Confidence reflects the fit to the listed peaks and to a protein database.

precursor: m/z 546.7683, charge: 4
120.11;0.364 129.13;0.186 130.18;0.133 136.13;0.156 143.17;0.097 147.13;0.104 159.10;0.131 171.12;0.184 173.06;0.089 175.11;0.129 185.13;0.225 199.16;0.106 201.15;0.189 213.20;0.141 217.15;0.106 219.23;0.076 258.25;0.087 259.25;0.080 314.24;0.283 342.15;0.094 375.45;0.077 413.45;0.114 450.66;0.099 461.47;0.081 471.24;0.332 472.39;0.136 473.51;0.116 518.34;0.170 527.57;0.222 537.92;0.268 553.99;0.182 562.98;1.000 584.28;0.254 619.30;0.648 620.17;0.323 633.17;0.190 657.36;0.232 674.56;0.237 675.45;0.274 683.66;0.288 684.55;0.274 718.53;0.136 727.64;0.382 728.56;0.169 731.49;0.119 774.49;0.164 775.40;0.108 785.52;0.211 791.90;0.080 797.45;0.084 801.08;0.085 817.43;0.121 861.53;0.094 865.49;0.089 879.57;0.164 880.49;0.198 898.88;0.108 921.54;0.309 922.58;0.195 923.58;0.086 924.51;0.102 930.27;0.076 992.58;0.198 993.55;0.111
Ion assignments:
m/z 129.13: y(1)-H2O
m/z 147.13: y(1)
m/z 314.24: a(3)
m/z 342.15: b(3)
m/z 461.47: b(10)(2+)
m/z 727.64: b(15)(2+)
m/z 898.88: b(18)(2+)
m/z 921.54: b(10)
m/z 922.58: b(10) iso1
Sequence: ELVSSSSSGSDSDSEVDKKLK
Chance of being right: 90%
PTMs: none
Monoisotopic mass: 2183.0441 Da
Bonds covered: 5 of 20
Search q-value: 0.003
Protein: Activated RNA polymerase II transcriptional coactivator p15 (SUB1, P53999)
Species: Homo sapiens
Precursor neutral mass: 2183.044 Da

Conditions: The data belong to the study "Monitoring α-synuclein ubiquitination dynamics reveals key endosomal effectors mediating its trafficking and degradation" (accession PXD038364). Organism(s): Homo sapiens. Conditions of this sample: method: HCD, ion trap MS2, MaxQuant peak list partition of pooled runs; content: spectra pooled from all runs. The proteins underwent trypsin digestion. Fragment tolerance: 0.5 m/z.